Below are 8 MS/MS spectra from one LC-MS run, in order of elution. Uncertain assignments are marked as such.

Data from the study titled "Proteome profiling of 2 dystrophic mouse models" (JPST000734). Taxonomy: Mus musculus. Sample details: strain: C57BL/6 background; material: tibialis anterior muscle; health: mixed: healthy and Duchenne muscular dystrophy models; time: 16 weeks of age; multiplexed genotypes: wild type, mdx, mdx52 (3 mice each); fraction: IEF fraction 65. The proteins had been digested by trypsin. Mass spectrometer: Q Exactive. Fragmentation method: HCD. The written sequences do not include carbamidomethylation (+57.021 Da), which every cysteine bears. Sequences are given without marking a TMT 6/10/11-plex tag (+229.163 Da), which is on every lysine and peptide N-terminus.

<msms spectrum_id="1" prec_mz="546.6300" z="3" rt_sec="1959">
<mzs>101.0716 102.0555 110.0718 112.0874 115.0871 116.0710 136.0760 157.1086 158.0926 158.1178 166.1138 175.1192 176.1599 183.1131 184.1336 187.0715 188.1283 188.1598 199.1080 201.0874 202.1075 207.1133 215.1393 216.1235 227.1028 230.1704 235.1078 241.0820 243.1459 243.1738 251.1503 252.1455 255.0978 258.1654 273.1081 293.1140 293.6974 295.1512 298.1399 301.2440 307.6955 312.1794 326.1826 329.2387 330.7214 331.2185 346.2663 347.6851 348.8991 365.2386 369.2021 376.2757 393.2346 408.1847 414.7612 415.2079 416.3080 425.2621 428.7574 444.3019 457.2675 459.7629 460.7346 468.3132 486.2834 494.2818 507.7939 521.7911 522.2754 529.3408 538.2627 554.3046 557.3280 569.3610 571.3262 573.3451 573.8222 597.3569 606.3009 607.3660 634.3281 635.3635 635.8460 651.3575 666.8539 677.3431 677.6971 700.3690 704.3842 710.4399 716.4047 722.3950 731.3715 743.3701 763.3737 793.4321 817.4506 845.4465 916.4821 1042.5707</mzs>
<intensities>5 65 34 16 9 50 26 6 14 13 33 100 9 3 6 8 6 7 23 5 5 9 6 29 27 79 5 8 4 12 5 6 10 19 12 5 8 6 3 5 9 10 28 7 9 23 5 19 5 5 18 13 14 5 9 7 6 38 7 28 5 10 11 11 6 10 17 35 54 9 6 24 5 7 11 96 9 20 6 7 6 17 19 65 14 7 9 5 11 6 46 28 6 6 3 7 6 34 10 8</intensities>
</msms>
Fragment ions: {"175.1192": "y(1)+", "312.1794": "y(2)+", "425.2621": "y(3)+", "554.3046": "y(4)+", "651.3575": "y(5)+", "326.1826": "y(5)++", "722.3950": "y(6)+", "793.4321": "y(7)+", "331.2185": "b(1)+", "444.3019": "b(2)+", "573.3451": "b(3)+", "716.4047": "b(4)+", "845.4465": "b(5)+", "916.4821": "b(6)+", "157.1086": "y(1)-H2O+", "158.0926": "y(1)-NH3+", "295.1512": "y(2)-NH3+", "634.3281": "y(5)-NH3+", "704.3842": "y(6)-H2O+", "416.3080": "a(2)+", "817.4506": "a(5)+", "298.1399": "APE internal", "102.0555": "imm E", "110.0718": "imm H", "112.0874": "imm R-NH3", "230.1704": "whole tag"}
Best candidate: TIEE(+14.02)EAAPEIHR
Est. probability: 90%

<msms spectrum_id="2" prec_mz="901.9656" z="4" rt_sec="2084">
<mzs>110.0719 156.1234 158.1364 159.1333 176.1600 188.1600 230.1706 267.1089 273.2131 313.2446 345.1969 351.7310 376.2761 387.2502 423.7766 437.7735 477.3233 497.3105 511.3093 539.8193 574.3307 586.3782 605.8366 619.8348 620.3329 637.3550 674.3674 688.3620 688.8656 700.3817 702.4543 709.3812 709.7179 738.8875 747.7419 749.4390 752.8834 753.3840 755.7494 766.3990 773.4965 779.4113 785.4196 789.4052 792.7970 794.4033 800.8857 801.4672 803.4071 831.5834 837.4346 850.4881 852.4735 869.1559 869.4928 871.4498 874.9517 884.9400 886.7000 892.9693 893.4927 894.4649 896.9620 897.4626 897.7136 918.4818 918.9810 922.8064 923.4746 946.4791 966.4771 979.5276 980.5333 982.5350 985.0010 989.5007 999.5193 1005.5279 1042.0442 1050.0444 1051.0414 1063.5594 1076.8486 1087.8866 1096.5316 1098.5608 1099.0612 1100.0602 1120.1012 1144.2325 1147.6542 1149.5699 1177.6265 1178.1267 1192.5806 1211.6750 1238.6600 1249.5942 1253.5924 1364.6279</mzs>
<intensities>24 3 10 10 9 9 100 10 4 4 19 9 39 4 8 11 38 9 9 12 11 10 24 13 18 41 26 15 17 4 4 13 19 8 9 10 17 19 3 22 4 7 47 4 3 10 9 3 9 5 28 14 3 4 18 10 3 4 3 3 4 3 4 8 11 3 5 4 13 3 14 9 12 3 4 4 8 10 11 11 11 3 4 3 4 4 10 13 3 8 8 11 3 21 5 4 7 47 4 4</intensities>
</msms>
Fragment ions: {"376.2761": "y(1)+", "477.3233": "y(2)+", "637.3550": "y(3)+", "766.3990": "y(4)+", "837.4346": "y(5)+", "966.4771": "y(6)+", "1192.5806": "y(8)+", "1249.5942": "y(9)+", "1364.6279": "y(10)+", "999.5193": "y(13)++", "1050.0444": "y(14)++", "345.1969": "b(1)+", "702.4543": "b(2)+", "351.7310": "b(2)++", "773.4965": "b(3)+", "387.2502": "b(3)++", "437.7735": "b(4)++", "511.3093": "b(5)++", "539.8193": "b(6)++", "1238.6600": "b(7)+", "619.8348": "b(7)++", "688.3620": "b(8)++", "752.8834": "b(9)++", "803.4071": "b(10)++", "884.9400": "b(11)++", "709.3812": "b(12)+++", "1177.6265": "b(14)++", "785.4196": "b(14)+++", "922.8064": "b(18)+++", "946.4791": "b(19)+++", "989.5007": "b(20)+++", "620.3329": "y(3)-NH3+", "794.4033": "b(10)-H2O++", "896.9620": "parent-H2O++++", "267.1089": "HE internal", "586.3782": "KLD internal", "749.4390": "YKLD internal", "110.0719": "imm H", "230.1706": "whole tag", "688.8656": "b(8)++ isotope", "709.7179": "b(12)+++ isotope", "753.3840": "b(9)++ isotope", "1178.1267": "b(14)++ isotope"}
Best candidate: DKATFGCHETYKLDGPEEAECTK at M+2
Est. probability: 99%

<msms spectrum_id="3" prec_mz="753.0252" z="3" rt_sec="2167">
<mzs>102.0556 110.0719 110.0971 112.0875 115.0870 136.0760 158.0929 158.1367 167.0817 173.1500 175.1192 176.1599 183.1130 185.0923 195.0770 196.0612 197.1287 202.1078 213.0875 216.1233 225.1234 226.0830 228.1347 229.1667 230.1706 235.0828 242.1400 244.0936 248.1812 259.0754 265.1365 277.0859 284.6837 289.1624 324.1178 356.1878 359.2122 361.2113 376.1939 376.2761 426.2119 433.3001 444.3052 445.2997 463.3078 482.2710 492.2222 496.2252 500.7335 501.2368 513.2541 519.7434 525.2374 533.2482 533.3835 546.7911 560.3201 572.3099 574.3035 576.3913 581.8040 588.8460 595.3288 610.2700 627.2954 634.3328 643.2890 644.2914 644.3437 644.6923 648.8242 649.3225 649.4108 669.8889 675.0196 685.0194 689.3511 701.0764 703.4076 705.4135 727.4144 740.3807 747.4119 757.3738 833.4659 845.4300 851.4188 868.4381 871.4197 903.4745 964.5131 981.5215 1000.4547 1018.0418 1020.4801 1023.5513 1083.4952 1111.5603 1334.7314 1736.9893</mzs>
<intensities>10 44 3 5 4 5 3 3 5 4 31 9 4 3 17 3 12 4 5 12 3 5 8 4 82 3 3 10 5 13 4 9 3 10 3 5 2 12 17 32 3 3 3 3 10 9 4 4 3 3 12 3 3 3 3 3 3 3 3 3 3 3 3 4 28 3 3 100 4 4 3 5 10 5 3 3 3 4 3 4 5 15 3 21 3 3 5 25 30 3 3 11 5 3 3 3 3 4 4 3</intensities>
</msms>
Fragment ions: {"175.1192": "y(1)+", "289.1624": "y(2)+", "376.1939": "y(3)+", "513.2541": "y(4)+", "627.2954": "y(5)+", "740.3807": "y(6)+", "868.4381": "y(7)+", "981.5215": "y(8)+", "361.2113": "b(1)+", "644.2914": "b(4)+", "757.3738": "b(5)+", "871.4197": "b(6)+", "1000.4547": "b(7)+", "158.0929": "y(1)-NH3+", "496.2252": "y(4)-NH3+", "610.2700": "y(5)-NH3+", "851.4188": "y(7)-NH3+", "426.2119": "y(7)-NH3++", "1083.4952": "b(8)-CH4SO+", "226.0830": "NE-H2O internal", "228.1347": "LN internal", "244.0936": "NE internal", "259.0754": "EM(+15.99)-H2O internal", "277.0859": "EM(+15.99) internal", "102.0556": "imm E", "110.0719": "imm H", "112.0875": "imm R-NH3", "230.1706": "whole tag"}
Best candidate: MEGD(-18.01)LNEM(+15.99)EIQLNHSNR
Est. probability: 65%
Other possibilities: ME(-18.01)GDLNEM(+15.99)EIQLNHSNR - 25%

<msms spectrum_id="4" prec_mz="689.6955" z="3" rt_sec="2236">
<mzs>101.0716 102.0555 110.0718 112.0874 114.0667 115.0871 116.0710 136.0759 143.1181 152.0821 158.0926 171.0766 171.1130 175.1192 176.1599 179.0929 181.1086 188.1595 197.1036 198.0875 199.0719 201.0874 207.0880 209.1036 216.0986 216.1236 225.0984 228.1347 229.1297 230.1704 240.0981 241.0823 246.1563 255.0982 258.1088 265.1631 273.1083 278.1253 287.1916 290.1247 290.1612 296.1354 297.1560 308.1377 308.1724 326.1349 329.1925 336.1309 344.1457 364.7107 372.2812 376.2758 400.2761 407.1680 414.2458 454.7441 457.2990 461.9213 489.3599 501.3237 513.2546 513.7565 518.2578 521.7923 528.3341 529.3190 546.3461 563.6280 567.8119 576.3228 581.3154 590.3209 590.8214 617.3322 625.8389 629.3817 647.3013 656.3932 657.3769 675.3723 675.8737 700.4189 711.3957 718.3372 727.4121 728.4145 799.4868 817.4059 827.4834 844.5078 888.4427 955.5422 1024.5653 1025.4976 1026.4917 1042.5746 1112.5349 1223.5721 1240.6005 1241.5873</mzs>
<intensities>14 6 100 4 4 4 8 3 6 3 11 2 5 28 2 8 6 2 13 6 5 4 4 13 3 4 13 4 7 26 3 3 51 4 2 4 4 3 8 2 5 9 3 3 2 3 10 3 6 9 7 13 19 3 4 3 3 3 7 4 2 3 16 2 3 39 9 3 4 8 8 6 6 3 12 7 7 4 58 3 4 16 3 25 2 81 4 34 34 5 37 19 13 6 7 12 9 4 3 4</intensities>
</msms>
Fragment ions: {"175.1192": "y(1)+", "246.1563": "y(2)+", "518.2578": "y(4)+", "647.3013": "y(5)+", "718.3372": "y(6)+", "817.4059": "y(7)+", "888.4427": "y(8)+", "1025.4976": "y(9)+", "513.2546": "y(9)++", "1112.5349": "y(10)+", "1240.6005": "y(11)+", "287.1916": "b(1)+", "400.2761": "b(2)+", "529.3190": "b(3)+", "657.3769": "b(4)+", "728.4145": "b(5)+", "827.4834": "b(6)+", "955.5422": "b(7)+", "1042.5746": "b(8)+", "590.3209": "b(9)++", "625.8389": "b(10)++", "675.3723": "b(11)++", "158.0926": "y(1)-NH3+", "229.1297": "y(2)-NH3+", "1223.5721": "y(11)-NH3+", "1024.5653": "b(8)-H2O+", "581.3154": "b(9)-H2O++", "372.2812": "a(2)+", "501.3237": "a(3)+", "629.3817": "a(4)+", "700.4189": "a(5)+", "799.4868": "a(6)+", "143.1181": "AV-CO internal", "171.1130": "AV internal", "181.1086": "HA-CO internal", "197.1036": "SH-CO internal", "198.0875": "QS-H2O internal", "201.0874": "AE internal", "207.0880": "SH-H2O internal", "209.1036": "HA internal", "216.0986": "QS internal", "225.0984": "SH internal", "228.1347": "VQ internal", "240.0981": "EQ-H2O internal", "255.0982": "EE(+14.02)-H2O internal", "258.1088": "EQ internal", "273.1083": "EE(+14.02) internal", "278.1253": "SHA-H2O internal", "296.1354": "SHA internal", "308.1724": "HAV internal", "326.1349": "AEE(+14.02)-H2O internal", "344.1457": "AEE(+14.02) internal", "101.0716": "imm Q", "102.0555": "imm E", "110.0718": "imm H", "112.0874": "imm R-NH3", "230.1704": "whole tag", "513.7565": "y(9)++ isotope", "590.8214": "b(9)++ isotope", "675.8737": "b(11)++ isotope"}
Best candidate: GIEQAVQSHAVAEE(+14.02)EAR
Est. probability: 45%
Other possibilities: GIEQAVQSHAVAEEE(+14.02)AR - 45%

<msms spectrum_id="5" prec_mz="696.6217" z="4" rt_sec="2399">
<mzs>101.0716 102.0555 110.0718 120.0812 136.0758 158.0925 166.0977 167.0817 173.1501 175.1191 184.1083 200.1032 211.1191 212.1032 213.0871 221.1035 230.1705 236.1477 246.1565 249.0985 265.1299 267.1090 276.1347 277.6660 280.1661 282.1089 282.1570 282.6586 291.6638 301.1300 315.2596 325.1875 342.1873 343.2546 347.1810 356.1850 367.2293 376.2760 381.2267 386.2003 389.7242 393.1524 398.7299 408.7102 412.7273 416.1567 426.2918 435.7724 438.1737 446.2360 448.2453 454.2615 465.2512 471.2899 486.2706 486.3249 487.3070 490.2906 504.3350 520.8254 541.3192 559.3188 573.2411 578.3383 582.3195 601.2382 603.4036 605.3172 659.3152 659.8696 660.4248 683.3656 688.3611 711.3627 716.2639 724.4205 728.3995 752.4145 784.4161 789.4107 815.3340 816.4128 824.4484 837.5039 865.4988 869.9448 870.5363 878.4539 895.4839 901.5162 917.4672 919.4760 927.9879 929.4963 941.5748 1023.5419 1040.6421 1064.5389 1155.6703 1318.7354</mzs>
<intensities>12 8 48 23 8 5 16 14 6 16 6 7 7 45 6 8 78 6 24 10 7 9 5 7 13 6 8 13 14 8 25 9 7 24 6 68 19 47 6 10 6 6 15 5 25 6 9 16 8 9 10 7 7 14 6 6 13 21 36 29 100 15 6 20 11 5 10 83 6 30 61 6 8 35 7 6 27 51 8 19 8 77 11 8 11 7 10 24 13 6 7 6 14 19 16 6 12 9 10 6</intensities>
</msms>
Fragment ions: {"486.3249": "y(4)+", "367.2293": "b(1)+", "454.2615": "b(2)+", "582.3195": "b(3)+", "291.6638": "b(3)++", "711.3627": "b(4)+", "356.1850": "b(4)++", "824.4484": "b(5)+", "412.7273": "b(5)++", "895.4839": "b(6)+", "448.2453": "b(6)++", "1023.5419": "b(7)+", "282.6586": "b(3)-H2O++", "347.1810": "b(4)-H2O++", "878.4539": "b(6)-NH3+", "683.3656": "a(4)+", "101.0716": "imm Q", "102.0555": "imm E", "110.0718": "imm H", "120.0812": "imm F", "230.1705": "whole tag"}
Best candidate: HSQEIAQFQTELAEARTQLQLL
Est. probability: 50%

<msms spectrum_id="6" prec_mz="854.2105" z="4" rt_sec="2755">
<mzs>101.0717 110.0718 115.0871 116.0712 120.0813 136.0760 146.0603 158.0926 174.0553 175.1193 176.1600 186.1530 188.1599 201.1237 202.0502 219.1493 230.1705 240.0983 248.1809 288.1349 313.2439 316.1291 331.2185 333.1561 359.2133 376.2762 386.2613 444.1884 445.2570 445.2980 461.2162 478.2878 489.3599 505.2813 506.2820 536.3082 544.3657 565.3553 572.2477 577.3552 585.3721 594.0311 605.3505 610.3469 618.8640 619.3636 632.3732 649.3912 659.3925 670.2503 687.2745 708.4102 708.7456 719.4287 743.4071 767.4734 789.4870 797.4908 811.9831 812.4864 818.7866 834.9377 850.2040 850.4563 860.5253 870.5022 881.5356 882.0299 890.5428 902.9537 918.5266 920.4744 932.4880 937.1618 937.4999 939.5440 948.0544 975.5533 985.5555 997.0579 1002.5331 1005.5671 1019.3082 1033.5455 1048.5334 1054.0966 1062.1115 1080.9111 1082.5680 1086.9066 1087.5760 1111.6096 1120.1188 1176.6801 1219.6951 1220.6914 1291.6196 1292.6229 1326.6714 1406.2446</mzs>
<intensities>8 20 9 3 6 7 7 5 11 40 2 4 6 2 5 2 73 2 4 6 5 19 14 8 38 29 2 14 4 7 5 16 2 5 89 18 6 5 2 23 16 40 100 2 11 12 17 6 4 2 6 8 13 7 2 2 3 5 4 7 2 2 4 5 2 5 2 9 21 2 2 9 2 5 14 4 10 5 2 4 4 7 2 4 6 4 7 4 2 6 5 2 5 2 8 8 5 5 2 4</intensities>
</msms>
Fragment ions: {"175.1193": "y(1)+", "585.3721": "y(5)+", "618.8640": "y(11)++", "797.4908": "y(12)++", "890.5428": "y(14)++", "594.0311": "y(14)+++", "948.0544": "y(15)++", "632.3732": "y(15)+++", "1005.5671": "y(16)++", "1062.1115": "y(17)++", "708.4102": "y(17)+++", "937.1618": "y(22)+++", "359.2133": "b(1)+", "506.2820": "b(2)+", "605.3505": "b(3)+", "920.4744": "b(5)+", "1048.5334": "b(6)+", "1291.6196": "b(8)+", "158.0926": "y(1)-NH3+", "1219.6951": "y(11)-NH3+", "610.3469": "y(11)-NH3++", "881.5356": "y(14)-H2O++", "882.0299": "y(14)-NH3++", "939.5440": "y(15)-NH3++", "997.0579": "y(16)-NH3++", "331.2185": "a(1)+", "478.2878": "a(2)+", "577.3552": "a(3)+", "201.1237": "TV internal", "288.1349": "PW(+31.99)-CO internal", "316.1291": "PW(+31.99) internal", "444.1884": "PW(+31.99)Q internal", "544.3657": "SVK internal", "572.2477": "PW(+31.99)QQ internal", "659.3925": "DSVK internal", "687.2745": "PW(+31.99)QQD internal", "101.0717": "imm Q", "120.0813": "imm F", "230.1705": "whole tag", "619.3636": "y(11)++ isotope", "708.7456": "y(17)+++ isotope", "937.4999": "y(22)+++ isotope", "1220.6914": "y(11)-NH3+ isotope", "1292.6229": "b(8)+ isotope"}
Best candidate: EFVPW(+31.99)QQDLDDSVKPAQQARPTVIR
Est. probability: 85%

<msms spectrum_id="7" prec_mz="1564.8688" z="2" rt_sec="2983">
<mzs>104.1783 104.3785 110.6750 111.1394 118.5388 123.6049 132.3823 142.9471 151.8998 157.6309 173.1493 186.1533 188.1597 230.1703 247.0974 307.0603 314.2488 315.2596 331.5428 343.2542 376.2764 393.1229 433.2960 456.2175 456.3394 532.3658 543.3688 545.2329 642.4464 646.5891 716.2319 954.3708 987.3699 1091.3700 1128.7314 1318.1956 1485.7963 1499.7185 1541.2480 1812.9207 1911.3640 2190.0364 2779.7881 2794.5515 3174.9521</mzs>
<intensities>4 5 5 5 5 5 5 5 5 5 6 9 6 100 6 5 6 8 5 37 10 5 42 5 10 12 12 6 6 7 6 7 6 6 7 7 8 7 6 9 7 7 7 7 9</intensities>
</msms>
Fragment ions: {"376.2764": "y(1)+", "433.2960": "y(2)+", "532.3658": "y(3)+", "343.2542": "b(1)+", "456.3394": "b(2)+", "543.3688": "b(3)+", "642.4464": "b(4)+", "1128.7314": "b(6)+", "315.2596": "a(1)+", "456.2175": "VQNN internal", "230.1703": "whole tag"}
Best candidate: ILSVEKEDAGTYTFQVQNNVGK at M+1
Est. probability: 85%

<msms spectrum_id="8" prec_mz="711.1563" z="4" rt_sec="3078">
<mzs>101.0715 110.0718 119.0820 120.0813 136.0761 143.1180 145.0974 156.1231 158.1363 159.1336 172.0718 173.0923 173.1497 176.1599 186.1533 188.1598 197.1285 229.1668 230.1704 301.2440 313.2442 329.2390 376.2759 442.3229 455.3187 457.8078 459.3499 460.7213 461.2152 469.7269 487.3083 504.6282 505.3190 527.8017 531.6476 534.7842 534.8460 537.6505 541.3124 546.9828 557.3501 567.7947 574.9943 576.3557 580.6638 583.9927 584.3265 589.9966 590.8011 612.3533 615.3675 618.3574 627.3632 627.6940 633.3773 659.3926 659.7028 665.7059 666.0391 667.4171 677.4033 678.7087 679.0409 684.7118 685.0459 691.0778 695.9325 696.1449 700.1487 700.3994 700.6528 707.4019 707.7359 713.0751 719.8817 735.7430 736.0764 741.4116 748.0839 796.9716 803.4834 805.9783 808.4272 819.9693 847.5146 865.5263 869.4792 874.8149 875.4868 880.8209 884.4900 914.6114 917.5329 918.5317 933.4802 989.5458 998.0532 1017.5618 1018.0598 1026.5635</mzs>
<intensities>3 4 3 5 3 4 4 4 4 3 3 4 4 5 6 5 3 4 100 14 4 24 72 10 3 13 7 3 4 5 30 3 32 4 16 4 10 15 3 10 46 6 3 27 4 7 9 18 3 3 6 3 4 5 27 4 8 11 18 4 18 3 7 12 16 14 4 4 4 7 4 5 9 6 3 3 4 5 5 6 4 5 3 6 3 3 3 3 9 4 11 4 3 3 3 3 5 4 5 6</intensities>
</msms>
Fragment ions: {"376.2759": "y(1)+", "505.3190": "y(2)+", "576.3557": "y(3)+", "677.4033": "y(4)+", "847.5146": "y(6)+", "329.2390": "b(1)+", "442.3229": "b(2)+", "557.3501": "b(3)+", "914.6114": "b(4)+", "457.8078": "b(4)++", "534.8460": "b(6)++", "667.4171": "b(9)++", "695.9325": "b(10)++", "884.4900": "b(13)++", "998.0532": "b(15)++", "1026.5635": "b(16)++", "487.3083": "y(2)-H2O+", "659.3926": "y(4)-H2O+", "875.4868": "b(13)-H2O++", "989.5458": "b(15)-NH3++", "1017.5618": "b(16)-H2O++", "1018.0598": "b(16)-NH3++", "301.2440": "a(1)+", "627.3632": "DKPG internal", "230.1704": "whole tag"}
Best candidate: VLDKPGPPAGPLEINGLTAEK plus a calcium ion in place of two protons (+37.947 Da), site not determined
Est. probability: 90%